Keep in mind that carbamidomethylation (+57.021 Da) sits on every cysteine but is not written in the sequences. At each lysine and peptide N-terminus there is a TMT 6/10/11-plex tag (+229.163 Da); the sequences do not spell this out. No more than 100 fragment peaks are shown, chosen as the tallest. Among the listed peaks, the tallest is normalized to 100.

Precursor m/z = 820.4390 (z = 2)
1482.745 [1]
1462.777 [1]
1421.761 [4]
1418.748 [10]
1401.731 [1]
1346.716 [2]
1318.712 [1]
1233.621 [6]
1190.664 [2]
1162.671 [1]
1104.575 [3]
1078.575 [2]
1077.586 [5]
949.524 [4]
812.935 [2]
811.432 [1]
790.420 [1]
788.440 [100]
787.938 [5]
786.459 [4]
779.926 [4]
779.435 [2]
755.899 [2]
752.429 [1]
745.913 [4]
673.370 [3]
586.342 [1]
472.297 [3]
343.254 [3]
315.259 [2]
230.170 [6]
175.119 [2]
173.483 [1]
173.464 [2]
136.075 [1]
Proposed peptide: IENSLYQIQM(+15.99)R
Confidence: 0.99
Could also be: n/a
Modifications: oxidation on M10
Formula: C68[13C]4H119N18[15N]O22S
Theoretical neutral mass: 1638.8602 Da
Precursor mass error: +2.0 ppm
Share of listed intensity explained: 78%
Cleavages seen: 10 of 10
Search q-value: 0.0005
Protein match: Transmembrane 9 superfamily member (CHLRE_10g439850v5, A8IIL1)
Location: 82-92
Organism: Chlamydomonas reinhardtii
Measured neutral mass: 1638.863 Da
Ion assignments:
m/z 175.119: y1
m/z 343.254: b1
m/z 472.297: b2
m/z 586.342: b3
m/z 673.370: b4
m/z 786.459: b5
m/z 949.524: b6
m/z 1077.586: b7
m/z 1190.664: b8
m/z 1318.712: b9
m/z 790.420: y6-CH4SO
m/z 1104.575: y9-CH4SO
m/z 1233.621: y10-CH4SO
m/z 315.259: a1
m/z 1162.671: a8
m/z 788.440: precursor-CH4SO++
m/z 811.432: precursor-H2O++
m/z 136.075: Imm-Y
m/z 230.170: tag ion

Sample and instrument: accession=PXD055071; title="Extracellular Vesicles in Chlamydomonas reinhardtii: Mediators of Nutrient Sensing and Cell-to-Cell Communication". Sample organism: Chlamydomonas reinhardtii. Recorded for this sample: material: extracellular vesicles from culture medium. The peptides come from proteins digested with trypsin. Spectra were recorded on Orbitrap Fusion using HCD fragmentation.